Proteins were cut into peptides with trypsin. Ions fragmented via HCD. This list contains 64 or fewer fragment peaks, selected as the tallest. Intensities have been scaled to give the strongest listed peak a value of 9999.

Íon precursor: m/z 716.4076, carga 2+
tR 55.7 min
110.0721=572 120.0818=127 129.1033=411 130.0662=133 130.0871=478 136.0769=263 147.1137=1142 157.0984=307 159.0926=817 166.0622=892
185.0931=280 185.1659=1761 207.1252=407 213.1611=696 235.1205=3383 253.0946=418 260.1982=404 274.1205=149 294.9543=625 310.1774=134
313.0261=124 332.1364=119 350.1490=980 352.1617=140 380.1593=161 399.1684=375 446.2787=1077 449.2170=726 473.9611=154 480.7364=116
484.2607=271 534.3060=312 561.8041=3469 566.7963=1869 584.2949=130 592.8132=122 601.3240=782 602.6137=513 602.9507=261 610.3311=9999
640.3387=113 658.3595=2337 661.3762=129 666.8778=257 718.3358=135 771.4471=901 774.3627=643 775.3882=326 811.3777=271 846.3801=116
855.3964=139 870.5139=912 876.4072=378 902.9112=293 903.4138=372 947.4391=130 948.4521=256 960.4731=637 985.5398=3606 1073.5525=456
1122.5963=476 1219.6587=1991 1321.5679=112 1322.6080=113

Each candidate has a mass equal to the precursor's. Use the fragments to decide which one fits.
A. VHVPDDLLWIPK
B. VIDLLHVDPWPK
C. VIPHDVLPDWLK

Answer: C
b and y ions with a match: 2 for A, 5 for B and 14 for C.

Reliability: 0.99
Fragment ions:
y1+ 147.11
y2+ 260.20
y3+ 446.28
y5+ 658.36
y6+ 771.45
y7+ 870.51
y8+ 985.54
y9+ 1122.60
y9++ 561.80
y10+ 1219.66
y10++ 610.33
y11++ 666.88
b2+ 213.16
b6+ 661.38
y1-H2O+ 129.10
y1-NH3+ 130.09
y10-H2O++ 601.32
a2+ 185.17
int PH-CO 207.13
int PH 235.12
int HD 253.09
int PHD 350.15
int HDV 352.16
int PDW 399.17
int PHDV 449.22
immonium H 110.07
immonium W 159.09